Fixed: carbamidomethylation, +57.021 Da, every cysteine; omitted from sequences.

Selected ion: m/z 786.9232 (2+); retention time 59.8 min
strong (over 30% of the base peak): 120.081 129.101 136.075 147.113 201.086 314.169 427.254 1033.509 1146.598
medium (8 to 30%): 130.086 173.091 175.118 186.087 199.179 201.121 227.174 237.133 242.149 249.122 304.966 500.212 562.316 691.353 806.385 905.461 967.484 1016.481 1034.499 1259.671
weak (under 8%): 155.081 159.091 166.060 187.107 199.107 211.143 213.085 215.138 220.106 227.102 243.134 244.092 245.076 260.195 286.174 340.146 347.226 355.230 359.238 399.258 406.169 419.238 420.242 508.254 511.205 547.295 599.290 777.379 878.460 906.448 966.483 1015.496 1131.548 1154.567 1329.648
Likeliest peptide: AEILLQVDESQSIK [firm]
Elemental formula: C68H117N17O25; Theoretical neutral mass: 1571.8407 Da; Mass error: -5.6 ppm; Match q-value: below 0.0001; Source protein: G kinase-anchoring protein 1 (Gkap1, Q9JMB0); Protein's organism: Mus musculus; Precursor neutral mass: 1571.832 Da; Order not shown by the fragments: A1-E2, S10-Q11
Interpreted peaks:
129.101	y1-H2O
130.086	y1-NH3
147.113	y1
173.091	a2
199.179	int. IL-CO
201.086	b2
201.121	int. SI
215.138	int. EI-CO
227.174	int. IL
242.149	int. LQ
243.134	int. EI
245.076	int. DE
260.195	y2
286.174	a3
314.169	b3
347.226	y3
355.230	int. LLQ
399.258	a4
427.254	b4
508.254	y9-H2O++
562.316	y5
691.353	y6
806.385	y7
905.461	y8
1015.496	y9-H2O
1016.481	y9-NH3
1033.509	y9
1146.598	y10
1259.671	y11

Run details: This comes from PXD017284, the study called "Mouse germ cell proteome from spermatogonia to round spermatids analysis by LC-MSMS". This sample is of Mus musculus origin. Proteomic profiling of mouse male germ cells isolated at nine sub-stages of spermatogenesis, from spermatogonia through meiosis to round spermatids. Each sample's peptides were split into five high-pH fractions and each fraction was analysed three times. Sample details: material: male germ cells; fraction: fraction 1. Protease for the digest: trypsin. Measured on Q Exactive HF (HCD).